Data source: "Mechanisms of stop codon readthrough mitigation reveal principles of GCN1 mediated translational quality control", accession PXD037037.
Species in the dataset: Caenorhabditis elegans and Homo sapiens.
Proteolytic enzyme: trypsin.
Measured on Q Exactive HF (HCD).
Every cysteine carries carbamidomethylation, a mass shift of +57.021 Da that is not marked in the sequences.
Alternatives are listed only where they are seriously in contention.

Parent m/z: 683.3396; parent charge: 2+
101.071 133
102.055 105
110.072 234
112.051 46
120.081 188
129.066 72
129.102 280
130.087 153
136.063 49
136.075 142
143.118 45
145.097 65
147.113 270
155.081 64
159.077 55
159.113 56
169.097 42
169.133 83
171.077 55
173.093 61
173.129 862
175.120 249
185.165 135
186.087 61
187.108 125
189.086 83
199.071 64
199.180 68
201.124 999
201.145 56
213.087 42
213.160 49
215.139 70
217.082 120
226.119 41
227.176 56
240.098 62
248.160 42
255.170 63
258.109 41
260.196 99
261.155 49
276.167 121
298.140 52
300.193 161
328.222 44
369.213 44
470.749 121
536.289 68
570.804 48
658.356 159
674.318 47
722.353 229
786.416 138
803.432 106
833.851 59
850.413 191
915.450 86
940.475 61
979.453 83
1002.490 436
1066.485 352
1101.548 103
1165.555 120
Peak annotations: 201.124 [b2]; 173.129 [a2]; 1002.490 [y9-CH4SO]; 1066.485 [y9]; 175.120 [y1]; 722.353 [y6]; 850.413 [y7]; 300.193 [b3]; 658.356 [y6-CH4SO]; 786.416 [y7-CH4SO]; 185.165 [int LV-CO]; 101.071 [immonium Q]; 187.108 [int VS]; 276.167 [y2]; 217.082 [int SE]; 1165.555 [y10]; 102.055 [immonium E]; 915.450 [y8-CH4SO]; 979.453 [y8]; 189.086 [int SE-CO]; 215.139 [int IT]; 536.289 [y4]; 199.071 [int SE-H2O]; 240.098 [int EQ-H2O]; 186.087 [int QG]; 159.113 [int VS-CO]; 213.160 [int LV]; 369.213 [b4-H2O]; 169.097 [int VS-H2O]; 258.109 [int EQ]
Call: SLVSEQGEM[+15.9949]ITR 99%
PTMs: oxidation on M9
Chemical formula: C55H96N16O22S
Error: +3.0 ppm
Matched intensity: 64%
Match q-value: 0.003
From protein: Putative syntaxin-5 (syx-5, Q20797)
Neutral mass: 1364.665 Da
Stretches of unproven order: S1-L2, G7-E8, M9-I10